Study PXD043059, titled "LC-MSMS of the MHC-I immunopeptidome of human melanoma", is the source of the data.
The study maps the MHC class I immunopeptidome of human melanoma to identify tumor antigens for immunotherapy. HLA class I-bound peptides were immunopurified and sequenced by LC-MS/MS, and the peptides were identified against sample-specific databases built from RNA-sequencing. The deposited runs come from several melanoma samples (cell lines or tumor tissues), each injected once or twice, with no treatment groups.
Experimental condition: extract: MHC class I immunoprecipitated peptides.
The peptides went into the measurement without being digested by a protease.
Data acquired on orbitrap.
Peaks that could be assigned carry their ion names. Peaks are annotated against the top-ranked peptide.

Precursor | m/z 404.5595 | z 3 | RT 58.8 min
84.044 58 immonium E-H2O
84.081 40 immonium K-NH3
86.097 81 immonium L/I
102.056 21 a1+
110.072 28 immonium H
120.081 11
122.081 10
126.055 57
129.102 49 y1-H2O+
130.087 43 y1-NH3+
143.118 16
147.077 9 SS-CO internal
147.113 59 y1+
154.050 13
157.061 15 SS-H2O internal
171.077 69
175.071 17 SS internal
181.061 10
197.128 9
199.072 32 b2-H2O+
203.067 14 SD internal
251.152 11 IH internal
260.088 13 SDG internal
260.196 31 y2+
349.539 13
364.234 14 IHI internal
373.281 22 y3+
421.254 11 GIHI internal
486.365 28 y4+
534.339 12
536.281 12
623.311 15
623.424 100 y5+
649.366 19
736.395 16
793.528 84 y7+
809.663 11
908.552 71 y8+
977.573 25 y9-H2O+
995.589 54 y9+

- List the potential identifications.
  ESSDGIHIILK
Est. probability: 99%

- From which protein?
  Upstream-binding protein 1 (UBP1, Q9NZI7), residues 530 to 540.

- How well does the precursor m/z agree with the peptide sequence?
  The theoretical value, m/z 404.5592, yields a relative error of +0.8 ppm.

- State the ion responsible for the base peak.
  That's y5+ at m/z 623.424, in other words the last 5 residues (HIILK), charge 1+.

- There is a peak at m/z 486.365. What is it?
  At m/z 486.365: y4+, corresponding to the last 4 residues (IILK), charge 1+.